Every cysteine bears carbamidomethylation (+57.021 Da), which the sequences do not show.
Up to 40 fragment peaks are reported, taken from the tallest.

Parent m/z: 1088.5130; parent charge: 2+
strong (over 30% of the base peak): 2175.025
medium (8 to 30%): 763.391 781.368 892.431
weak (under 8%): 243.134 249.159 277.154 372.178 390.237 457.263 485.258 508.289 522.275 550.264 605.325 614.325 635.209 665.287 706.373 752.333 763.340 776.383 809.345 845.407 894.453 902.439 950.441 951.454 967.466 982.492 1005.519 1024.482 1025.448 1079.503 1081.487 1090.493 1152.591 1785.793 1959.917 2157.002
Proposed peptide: IYLCDSGSQFLEGTTDITR, 99%
Theoretical neutral mass: 2175.0154 Da | Bond coverage: 12 of 18 | Protein match: Putative Xaa-Pro aminopeptidase FRA1 (FRA1, Q07825) | Position in protein: 547-565 | Species: Saccharomyces cerevisiae
Annotation:
ion	m/z
y8	892.431
y7	763.391
precursor-H2O^2	1079.503
y5	605.325
b5	665.287
b4	550.264
a4	522.275
y9	1005.519
b2	277.154
a2	249.159
y10	1152.591
y17^2	950.441
b7	809.345
b6	752.333
y6	706.373
b3	390.237
Probably mixed in: IEELQYDSTLSLPSSEFSK [z=2] - b2 243.134, b3 372.178, b4 485.258, b6 776.383, y7 781.368, y8 894.453

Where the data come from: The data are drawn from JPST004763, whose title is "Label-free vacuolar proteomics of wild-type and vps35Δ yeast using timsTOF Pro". The sample under study is from Saccharomyces cerevisiae. Isolated vacuoles digested with the iST kit; label-free DDA-PASEF on a timsTOF Pro; searched against UniProt yeast with PEAKS Studio X at 1% FDR. Sample details: strain: BY4741; material: isolated vacuoles; genotype: vps35 deletion; time: stationary phase. The protease here was trypsin. Note that the instrument was timsTOF Pro.